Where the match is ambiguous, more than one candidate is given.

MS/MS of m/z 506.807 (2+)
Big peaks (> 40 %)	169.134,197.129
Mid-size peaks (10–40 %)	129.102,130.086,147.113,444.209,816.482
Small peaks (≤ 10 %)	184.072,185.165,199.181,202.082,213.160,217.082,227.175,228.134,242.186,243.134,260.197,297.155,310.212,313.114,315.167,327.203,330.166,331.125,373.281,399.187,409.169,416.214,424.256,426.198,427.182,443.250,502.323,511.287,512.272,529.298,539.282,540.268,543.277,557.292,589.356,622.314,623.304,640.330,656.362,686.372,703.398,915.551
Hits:
#1 PVINSELLK - almost certain, 99%
Modified residues: none; Share of listed intensity explained: 91%; Bonds covered: 8 of 8; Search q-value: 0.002; Peptide ends: one end was not made by the enzyme
Ion assignments:
147.11  y1
260.20  y2
373.28  y3
502.32  y4
589.36  y5
703.40  y6
816.48  y7
915.55  y8
197.13  b2
310.21  b3
424.26  b4
511.29  b5
640.33  b6
129.10  y1-H2O
130.09  y1-NH3
242.19  y2-H2O
686.37  y6-NH3
622.31  b6-H2O
623.30  b6-NH3
169.13  a2
184.07  NS-H2O internal
185.17  VI-CO internal
199.18  LL-CO internal
202.08  NS internal
213.16  VI internal
217.08  SE internal
227.18  LL internal
228.13  IN internal
243.13  EL internal
297.16  INS-H2O internal
313.11  NSE-H2O internal
315.17  INS internal
327.20  VIN internal
330.17  SEL internal
331.13  NSE internal
443.25  SELL internal
444.21  INSE internal

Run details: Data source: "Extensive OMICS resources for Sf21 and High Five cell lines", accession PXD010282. Species listed for the study: Spodoptera frugiperda and Trichoplusia ni. The sample: strain: Sf21; material: cells; extract: tryptic peptides, high pH reversed-phase prefractionated; method: MaxQuant Andromeda peak list, HCD FTMS. For digestion, trypsin was used. Where isotope peaks gave a fragment's charge, it was converted to its singly charged m/z.